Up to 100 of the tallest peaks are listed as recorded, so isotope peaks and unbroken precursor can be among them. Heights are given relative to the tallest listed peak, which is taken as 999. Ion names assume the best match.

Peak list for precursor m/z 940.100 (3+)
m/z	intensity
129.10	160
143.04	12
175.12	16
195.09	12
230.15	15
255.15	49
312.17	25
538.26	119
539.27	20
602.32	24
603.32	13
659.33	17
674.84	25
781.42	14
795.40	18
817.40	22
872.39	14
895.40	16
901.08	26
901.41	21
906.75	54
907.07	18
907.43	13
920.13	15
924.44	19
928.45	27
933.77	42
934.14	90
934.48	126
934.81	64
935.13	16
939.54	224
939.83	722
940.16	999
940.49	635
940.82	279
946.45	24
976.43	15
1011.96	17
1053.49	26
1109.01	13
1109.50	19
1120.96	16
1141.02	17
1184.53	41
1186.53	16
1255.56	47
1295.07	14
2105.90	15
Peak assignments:
255.15	y2 +HV
312.17	y3 +G
538.26	y5 +PE
795.40	y7 +EK
924.44	y8 +E
1053.49	y9 +E
1184.53	y10 +M
1255.56	y11 +A
872.39	y16 2+
1186.53	y22 2+
230.15	b2 +KT
602.32	b6
817.40	b8 +TN
946.45	b9 +E
1011.96	b19 2+
907.43	y8-NH3
928.45	b9-H2O
933.77	p-H2O 3+
195.09	internal GH
539.27	y5 13C
603.32	b6 13C
Proposed sequence: KTSEGVTNEKGTDSQAMEEEKPEGHV at M+1
Estimated probability: 90%
Alternatives: n/a
Chemical formula: C114H185N33O48S
Calculated monoisotopic mass: 2816.2770 Da
Bond coverage: 14 of 25
Protein match: Peptidyl-prolyl cis-trans isomerase FKBP5 (FKBP5, Q13451)
Position in protein: 432-457
Organism: Homo sapiens

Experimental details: The sample originates from Homo sapiens. Sample conditions: material: cell lysate; method: SILAC, Q Exactive; silac pair: MCF-10A vs MCF-7. Fragmented using HCD.